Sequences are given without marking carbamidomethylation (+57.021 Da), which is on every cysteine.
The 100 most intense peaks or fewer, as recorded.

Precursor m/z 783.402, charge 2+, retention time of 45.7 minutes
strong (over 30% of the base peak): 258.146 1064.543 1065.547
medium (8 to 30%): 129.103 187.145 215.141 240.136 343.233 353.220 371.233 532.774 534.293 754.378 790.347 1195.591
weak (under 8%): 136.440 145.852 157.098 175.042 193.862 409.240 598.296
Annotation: y5 (534.29), y7 (754.38), y10 (1064.54), y10++ (532.77), y11 (1195.59), y11++ (598.30), b2 (157.10), b3 (258.15), b4 (371.23), b3-H2O (240.14), b4-H2O (353.22), a2 (129.10), a4 (343.23), int. TL-CO (187.15), int. TL (215.14), y10 isotope (1065.55)
Match: GVTLMPNVGYGSDKK (90%)
Modified residues: none; Bonds covered: 6 of 14; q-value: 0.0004; Measured neutral mass: 1564.789 Da; Stretches of unproven order: G1-V2, P6-V8, G9-Y10, G11-K15

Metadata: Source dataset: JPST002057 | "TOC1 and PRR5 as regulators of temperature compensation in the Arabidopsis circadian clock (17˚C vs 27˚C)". Origin (species): Arabidopsis thaliana. Cleavage enzyme: trypsin. Acquired on Orbitrap Exploris 480 with HCD.